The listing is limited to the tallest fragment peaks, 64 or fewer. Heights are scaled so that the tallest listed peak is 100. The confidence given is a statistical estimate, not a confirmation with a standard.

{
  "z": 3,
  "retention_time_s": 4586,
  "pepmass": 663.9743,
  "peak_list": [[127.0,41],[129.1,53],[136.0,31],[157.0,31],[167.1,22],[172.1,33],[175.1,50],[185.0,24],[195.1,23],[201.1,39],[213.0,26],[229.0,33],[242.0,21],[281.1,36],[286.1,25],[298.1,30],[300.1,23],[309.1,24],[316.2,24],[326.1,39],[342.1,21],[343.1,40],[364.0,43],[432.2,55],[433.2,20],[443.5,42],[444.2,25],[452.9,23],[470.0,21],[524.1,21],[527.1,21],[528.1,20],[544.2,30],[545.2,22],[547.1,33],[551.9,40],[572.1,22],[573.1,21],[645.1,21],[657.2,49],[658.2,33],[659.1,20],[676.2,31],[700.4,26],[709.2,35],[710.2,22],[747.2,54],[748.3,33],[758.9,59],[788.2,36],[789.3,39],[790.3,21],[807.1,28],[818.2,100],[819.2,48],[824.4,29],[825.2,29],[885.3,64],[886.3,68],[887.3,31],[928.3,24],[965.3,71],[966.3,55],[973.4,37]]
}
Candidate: GNK[Carbamyl]MVEEGHFAAEDVASR, more likely than not / [Carbamyl]-GNKMVEEGHFAAEDVASR, less likely
Protein match: Spectrin alpha chain, erythrocytic 1 (SPTA1, P02549)
Annotation (first sequence):
157.0,y1-H2O
167.1,y3++
172.1,b2 or b3++
175.1,y1
343.1,b3
432.2,y4
433.2,y4 isotope
547.1,y5
551.9,y10++
645.1,y17+++ or y12++
676.2,y6
700.4,y13-H2O++
709.2,y13++
747.2,y7
748.3,y7 isotope
758.9,y14++
818.2,y8
819.2,y8 isotope
824.4,y15++
965.3,y9
966.3,y9 isotope

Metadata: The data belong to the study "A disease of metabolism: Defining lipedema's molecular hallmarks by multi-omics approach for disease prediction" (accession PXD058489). Source species: Homo sapiens. The sample: run type: fraction series; material: subcutaneous adipose tissue; fraction: gel slice 1. Proteolysis: trypsin. Mass spectrometer used: Orbitrap Fusion Lumos. Fragment masses are of low resolution, good to about 0.5 m/z.